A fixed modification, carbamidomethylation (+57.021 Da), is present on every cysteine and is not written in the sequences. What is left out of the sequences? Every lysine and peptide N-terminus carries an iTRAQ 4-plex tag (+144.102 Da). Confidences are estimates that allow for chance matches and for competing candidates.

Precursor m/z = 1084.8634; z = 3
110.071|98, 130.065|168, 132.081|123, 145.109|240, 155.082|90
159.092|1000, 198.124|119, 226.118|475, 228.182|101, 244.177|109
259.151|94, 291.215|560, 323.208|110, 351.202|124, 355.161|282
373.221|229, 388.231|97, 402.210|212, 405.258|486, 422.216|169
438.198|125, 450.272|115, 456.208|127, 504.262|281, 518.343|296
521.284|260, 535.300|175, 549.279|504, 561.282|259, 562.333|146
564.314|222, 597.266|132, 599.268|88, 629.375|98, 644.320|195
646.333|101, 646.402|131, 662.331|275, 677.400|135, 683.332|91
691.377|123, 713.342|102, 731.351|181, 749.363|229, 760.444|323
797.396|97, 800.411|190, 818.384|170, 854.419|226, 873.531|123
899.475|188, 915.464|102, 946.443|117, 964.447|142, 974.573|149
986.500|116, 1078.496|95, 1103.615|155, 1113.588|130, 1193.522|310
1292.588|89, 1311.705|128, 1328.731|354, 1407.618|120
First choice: VEMGTSSQNDVDMSWIPQETLNQINK (near certain)
Elemental formula: C132[13C]6H222N36[15N]2O48S2
Monoisotopic mass: 3251.5682 Da
Matched intensity: 64%
Protein: Translocon-associated protein subunit alpha (Ssr1, Q9CY50)
Residues: 241-266
Organism: Mus musculus
Neutral mass: 3251.568 Da
Stretches of unproven order: S7-Q8, M13-I16, P17-Q18
Interpreted peaks: tag ion 145.109 | W immonium 159.092 | int. PQ-28 198.124 | int. PQ 226.118 | b1 244.177 | y1 291.215 | int. PQE 355.161 | b2 373.221 | y2-17 388.231 | y2 405.258 | int. PQET 456.208 | b3 504.262 | y3 518.343 | b4 561.282 | y4-17 629.375 | b5-18 644.320 | y4 646.402 | b5 662.331 | int. PQETLN 683.332 | b6-18 731.351 | b6 749.363 | y5 760.444 | b7-18 818.384 | y6 873.531 | b8-18 946.443 | b8 964.447 | y7 974.573 | b9 1078.496 | y8 1103.615 | b10 1193.522 | b11 1292.588 | y10-17 1311.705 | y10 1328.731 | b12 1407.618

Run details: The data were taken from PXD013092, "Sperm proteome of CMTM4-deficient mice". The sample material stems from Mus musculus. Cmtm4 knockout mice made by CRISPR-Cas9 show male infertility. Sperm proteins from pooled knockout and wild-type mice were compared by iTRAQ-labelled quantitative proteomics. Experimental condition: material: sperm; itraq mix: Cmtm4 knockout and wild type. Cleaved with trypsin. The instrument used was Q Exactive.